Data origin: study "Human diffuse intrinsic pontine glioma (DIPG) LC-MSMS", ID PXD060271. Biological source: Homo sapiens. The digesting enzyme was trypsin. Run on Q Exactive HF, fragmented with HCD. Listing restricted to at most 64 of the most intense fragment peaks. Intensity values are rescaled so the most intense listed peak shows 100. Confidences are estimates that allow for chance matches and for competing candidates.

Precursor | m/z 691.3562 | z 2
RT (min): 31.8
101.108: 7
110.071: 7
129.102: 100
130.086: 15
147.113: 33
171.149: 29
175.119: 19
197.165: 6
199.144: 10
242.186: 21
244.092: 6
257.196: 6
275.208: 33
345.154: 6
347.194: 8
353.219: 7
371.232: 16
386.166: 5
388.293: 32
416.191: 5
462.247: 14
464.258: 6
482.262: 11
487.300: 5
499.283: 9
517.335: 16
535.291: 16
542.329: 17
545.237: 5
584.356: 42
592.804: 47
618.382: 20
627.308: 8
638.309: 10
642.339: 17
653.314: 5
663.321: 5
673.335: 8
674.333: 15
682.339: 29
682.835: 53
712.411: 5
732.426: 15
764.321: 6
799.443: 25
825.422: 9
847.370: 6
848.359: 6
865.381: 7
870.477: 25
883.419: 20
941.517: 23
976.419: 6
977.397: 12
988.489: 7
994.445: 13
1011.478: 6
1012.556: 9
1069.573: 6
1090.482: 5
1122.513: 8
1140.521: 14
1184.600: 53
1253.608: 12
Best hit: KLEQC[+47.9847]NTELKK
Match confidence: 0.90
Modified residues: trioxidation on C5
Molecular formula: C56H100N16O22S
Calculated mass: 1380.6919 Da
Precursor error: +4.3 ppm
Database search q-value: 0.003
Source protein: Structural maintenance of chromosomes protein 3 (SMC3, Q9UQE7)
Protein positions: 968-978
Taxon: Homo sapiens
Marked peaks:
101.108: 7 = a_1
110.071: 7 = unassigned
129.102: 100 = y_1-18
130.086: 15 = y_1-17
147.113: 33 = y_1
171.149: 29 = unassigned
175.119: 19 = unassigned
197.165: 6 = unassigned
199.144: 10 = unassigned
242.186: 21 = b_2
244.092: 6 = unassigned
257.196: 6 = y_2-18
275.208: 33 = y_2
345.154: 6 = unassigned
347.194: 8 = unassigned
353.219: 7 = b_3-18
371.232: 16 = b_3
386.166: 5 = unassigned
388.293: 32 = y_3
416.191: 5 = unassigned
462.247: 14 = unassigned
464.258: 6 = unassigned
482.262: 11 = b_4-17
487.300: 5 = unassigned
499.283: 9 = b_4
517.335: 16 = y_4
535.291: 16 = unassigned
542.329: 17 = unassigned
545.237: 5 = unassigned
584.356: 42 = unassigned
592.804: 47 = unassigned
618.382: 20 = y_5
627.308: 8 = y_10^2+
638.309: 10 = unassigned
642.339: 17 = unassigned
653.314: 5 = unassigned
663.321: 5 = unassigned
673.335: 8 = unassigned
674.333: 15 = unassigned
682.339: 29 = unassigned
682.835: 53 = parent-17^2+
712.411: 5 = unassigned
732.426: 15 = y_6
764.321: 6 = b_6
799.443: 25 = unassigned
825.422: 9 = unassigned
847.370: 6 = b_7-18
848.359: 6 = unassigned
865.381: 7 = b_7
870.477: 25 = unassigned
883.419: 20 = y_7
941.517: 23 = unassigned
976.419: 6 = unassigned
977.397: 12 = b_8-17
988.489: 7 = unassigned
994.445: 13 = y_8-17
1011.478: 6 = y_8
1012.556: 9 = unassigned
1069.573: 6 = unassigned
1090.482: 5 = b_9-17
1122.513: 8 = y_9-18
1140.521: 14 = y_9
1184.600: 53 = unassigned
1253.608: 12 = y_10